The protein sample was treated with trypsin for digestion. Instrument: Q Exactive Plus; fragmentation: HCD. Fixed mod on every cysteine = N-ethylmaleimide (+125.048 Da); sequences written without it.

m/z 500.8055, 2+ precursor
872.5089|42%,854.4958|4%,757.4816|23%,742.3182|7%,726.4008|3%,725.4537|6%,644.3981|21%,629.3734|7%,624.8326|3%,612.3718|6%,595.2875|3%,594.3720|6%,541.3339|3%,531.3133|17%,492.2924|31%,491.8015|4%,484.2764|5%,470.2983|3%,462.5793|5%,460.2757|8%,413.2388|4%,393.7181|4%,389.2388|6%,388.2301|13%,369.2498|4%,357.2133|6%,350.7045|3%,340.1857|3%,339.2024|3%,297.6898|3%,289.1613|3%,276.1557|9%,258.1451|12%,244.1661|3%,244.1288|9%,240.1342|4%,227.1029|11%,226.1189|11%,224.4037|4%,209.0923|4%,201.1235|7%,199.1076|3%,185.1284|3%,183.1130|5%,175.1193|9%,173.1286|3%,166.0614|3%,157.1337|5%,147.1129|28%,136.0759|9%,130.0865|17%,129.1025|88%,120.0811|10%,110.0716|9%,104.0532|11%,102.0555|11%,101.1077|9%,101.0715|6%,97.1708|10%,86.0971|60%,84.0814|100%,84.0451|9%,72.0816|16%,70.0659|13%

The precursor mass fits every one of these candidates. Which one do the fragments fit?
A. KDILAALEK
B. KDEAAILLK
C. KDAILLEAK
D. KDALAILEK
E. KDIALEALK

A
Matched fragment ions of the b and y series: 15 for A, 5 for B, 7 for C, 9 for D and 9 for E.

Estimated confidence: 0.99
Peak assignments:
ion	m/z
imm(K-NH3)	84.0814
y1-H2O	129.1025
imm(L/I)	86.0971
y8	872.5089
prec-NH3 2+	492.2924
y1	147.1129
y7	757.4816
y6	644.3981
y1-NH3	130.0865
y5	531.3133
y2-H2O	258.1451
b2-NH3	227.1029
imm(E)	102.0555
b2-H2O	226.1189
a1	101.1077
b2	244.1288
y2	276.1557
imm(E-H2O)	84.0451
y4	460.2757
b6	612.3718
b3	357.2133
b7	725.4537
y3	389.2388
int LA-CO	157.1337
b8	854.4958
int DILA	413.2388
int ILAA	369.2498
prec-H2O 2+	491.8015
b3-H2O	339.2024
b5	541.3339
b3-NH3	340.1857
int LA	185.1284
b4	470.2983